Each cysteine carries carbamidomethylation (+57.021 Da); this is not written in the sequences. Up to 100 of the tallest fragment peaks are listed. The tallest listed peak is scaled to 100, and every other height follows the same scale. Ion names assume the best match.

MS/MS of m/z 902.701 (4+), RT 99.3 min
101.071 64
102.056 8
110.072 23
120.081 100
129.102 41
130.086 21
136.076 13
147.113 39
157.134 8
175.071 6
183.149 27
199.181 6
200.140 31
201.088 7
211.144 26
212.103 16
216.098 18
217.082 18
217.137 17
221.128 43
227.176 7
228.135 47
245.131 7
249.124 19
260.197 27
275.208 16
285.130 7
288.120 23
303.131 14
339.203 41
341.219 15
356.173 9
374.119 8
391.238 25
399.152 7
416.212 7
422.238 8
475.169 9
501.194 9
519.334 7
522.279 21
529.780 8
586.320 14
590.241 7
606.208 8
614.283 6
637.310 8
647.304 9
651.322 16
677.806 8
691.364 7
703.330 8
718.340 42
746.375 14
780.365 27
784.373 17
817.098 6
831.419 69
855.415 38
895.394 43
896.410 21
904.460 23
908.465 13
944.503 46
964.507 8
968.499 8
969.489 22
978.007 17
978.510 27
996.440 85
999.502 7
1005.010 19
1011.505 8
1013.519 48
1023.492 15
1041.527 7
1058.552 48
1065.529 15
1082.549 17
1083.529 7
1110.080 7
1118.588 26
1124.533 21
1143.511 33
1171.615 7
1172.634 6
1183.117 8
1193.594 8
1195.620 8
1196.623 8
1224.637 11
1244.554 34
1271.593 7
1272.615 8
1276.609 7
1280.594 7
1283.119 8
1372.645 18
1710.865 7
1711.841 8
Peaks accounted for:
  147.113 y1
  260.197 y2
  391.238 y3
  522.279 y4
  651.322 y5
  780.365 y6
  895.394 y7
  996.440 y8
  1143.511 y9
  1244.554 y10
  647.304 b6
  718.340 b7
  831.419 b8
  416.212 b8^2+
  944.503 b9
  1058.552 b10
  529.780 b10^2+
  586.320 b11^2+
  904.460 b17^2+
  978.007 b18^2+
  1013.519 b19^2+
  1118.588 b21^2+
  129.102 y1-H2O
  130.086 y1-NH3
  677.806 y11-H2O^2+
  1041.527 b10-NH3
  969.489 b18-NH3^2+
  1005.010 b19-NH3^2+
  1110.080 b21-NH3^2+
  1224.637 b23-NH3^2+
  175.071 int. SS
  183.149 int. PL-CO
  199.181 int. LL-CO
  200.140 int. LN-CO
  201.088 int. EA
  211.144 int. PL
  216.098 int. SQ
  217.082 int. SE
  217.137 int. MI-CO
  221.128 int. TF-CO
  227.176 int. LL
  228.135 int. LN
  245.131 int. MI
  249.124 int. TF
  288.120 int. SEA
  303.131 int. SSQ
  339.203 int. PLQ
  341.219 int. LLN
  356.173 int. HFA
  374.119 int. DEE
  475.169 int. TDEE
  101.071 immonium Q
  102.056 immonium E
  110.072 immonium H
  120.081 immonium F
  978.510 b18^2+ iso1
Likeliest peptide: KSSQSEALLNITNNGIHFAPLQTFTDEEMMIK
How sure: 99%
PTMs: none
Chemical formula: C157H251N41O52S2
From protein: Short/branched chain specific acyl-CoA dehydrogenase, mitochondrial (ACADSB, P45954)

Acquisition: The sample was obtained from Homo sapiens. Recorded for this sample: material: kidney tissue; method: LC-MS/MS, Q Exactive HF. The fragmentation method was HCD.